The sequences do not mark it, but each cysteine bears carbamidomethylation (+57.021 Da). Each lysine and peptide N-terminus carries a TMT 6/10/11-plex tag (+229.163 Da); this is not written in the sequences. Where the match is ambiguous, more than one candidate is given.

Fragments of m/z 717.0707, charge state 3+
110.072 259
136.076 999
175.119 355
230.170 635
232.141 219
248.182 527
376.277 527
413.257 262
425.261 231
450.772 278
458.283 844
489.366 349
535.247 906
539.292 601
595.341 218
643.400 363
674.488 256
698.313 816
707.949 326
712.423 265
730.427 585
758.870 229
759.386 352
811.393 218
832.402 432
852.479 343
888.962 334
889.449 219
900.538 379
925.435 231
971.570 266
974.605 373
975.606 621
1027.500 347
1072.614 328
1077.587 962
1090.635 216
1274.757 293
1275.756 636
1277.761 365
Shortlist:
  TQALSLGATPQDQAILHR (prob. 90%)
Modified residues: only the fixed ones
Formula: C90[13C]4H158N27[15N]O29
Explained intensity: 33%
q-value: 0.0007
Termini: one end was not made by the enzyme
Residues whose order the peaks leave open: T1-L4, L6-G7, P10-Q11, D12-I15, L16-H17
Matched peaks: 1077.587 y9 | 230.170 tag ion | 539.292 y9^2+ | 730.427 b5 | 900.538 b7 | 643.400 b4 | 175.119 y1 | 852.479 y7 | 1072.614 b9 | 971.570 b8 | 712.423 b5-H2O | 110.072 Imm-H | 425.261 y3

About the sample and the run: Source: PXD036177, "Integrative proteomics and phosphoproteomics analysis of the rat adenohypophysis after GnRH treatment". The sample material stems from Rattus norvegicus. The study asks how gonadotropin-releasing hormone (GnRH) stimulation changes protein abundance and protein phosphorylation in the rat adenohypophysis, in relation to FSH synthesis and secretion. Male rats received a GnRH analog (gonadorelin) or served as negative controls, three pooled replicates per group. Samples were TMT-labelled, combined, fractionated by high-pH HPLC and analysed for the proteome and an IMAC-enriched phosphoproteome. Sample details: material: adenohypophysis; multiplexed conditions: negative control and GnRH (gonadorelin) treated. The protease here was trypsin. Spectra were recorded on Q Exactive HF using HCD fragmentation.